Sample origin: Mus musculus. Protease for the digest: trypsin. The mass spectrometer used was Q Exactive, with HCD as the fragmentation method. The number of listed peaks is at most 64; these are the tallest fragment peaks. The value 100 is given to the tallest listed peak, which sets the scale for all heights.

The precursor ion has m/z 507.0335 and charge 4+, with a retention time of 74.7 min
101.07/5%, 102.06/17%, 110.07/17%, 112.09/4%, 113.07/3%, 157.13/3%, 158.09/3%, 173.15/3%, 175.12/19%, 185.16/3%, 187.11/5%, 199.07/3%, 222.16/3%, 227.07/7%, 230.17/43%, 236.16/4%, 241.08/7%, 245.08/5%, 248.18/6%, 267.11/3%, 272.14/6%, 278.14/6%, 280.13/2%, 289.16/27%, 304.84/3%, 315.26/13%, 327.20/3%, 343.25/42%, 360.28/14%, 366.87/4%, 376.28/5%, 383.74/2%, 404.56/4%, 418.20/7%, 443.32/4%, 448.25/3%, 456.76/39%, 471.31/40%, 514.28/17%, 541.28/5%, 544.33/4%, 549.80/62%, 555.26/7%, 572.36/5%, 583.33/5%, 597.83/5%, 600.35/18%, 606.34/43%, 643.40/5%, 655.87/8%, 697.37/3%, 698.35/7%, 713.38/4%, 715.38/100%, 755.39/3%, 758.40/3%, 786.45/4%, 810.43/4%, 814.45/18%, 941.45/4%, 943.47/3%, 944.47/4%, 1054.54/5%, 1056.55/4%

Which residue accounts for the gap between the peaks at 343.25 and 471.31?
The spacing of 128.06 matches glutamine (Q), whose residue mass is 128.06.

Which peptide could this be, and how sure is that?
[TMT6plex]-IQEDVLADK[TMT6plex]HENR
Conf.: 99%
Close rivals: -

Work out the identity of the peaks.
101.07 is Q immonium; 102.06 is E immonium; 110.07 is H immonium; 112.09 is R-NH3 immonium; 158.09 is y1-NH3; 175.12 is y1; 227.07 is int(ED-H2O); 230.17 is tag ion; 245.08 is int(ED); 267.11 is int(HE); 272.14 is y2-NH3; 278.14 is y4++; 289.16 is y2; 304.84 is y5+++; 315.26 is a1; 343.25 is b1; 366.87 is y7+++; 404.56 is y8+++; 418.20 is y3; 443.32 is a2; 448.25 is y5-NH3++; 456.76 is y5++; 471.31 is b2; 514.28 is y6++; 541.28 is y7-NH3++; 544.33 is int(ADK[TMT6plex]); 549.80 is y7++; 555.26 is y4; 572.36 is a3; 583.33 is b3-NH3; 597.83 is y8-NH3++; 600.35 is b3; 606.34 is y8++; 655.87 is y9++; 697.37 is b4-H2O; 698.35 is b4-NH3; 713.38 is y10++; 715.38 is b4; 786.45 is a5; 814.45 is b5

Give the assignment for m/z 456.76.
m/z 456.76 is labelled y5++, which refers to the last 5 residues (KHENR), charge 2+.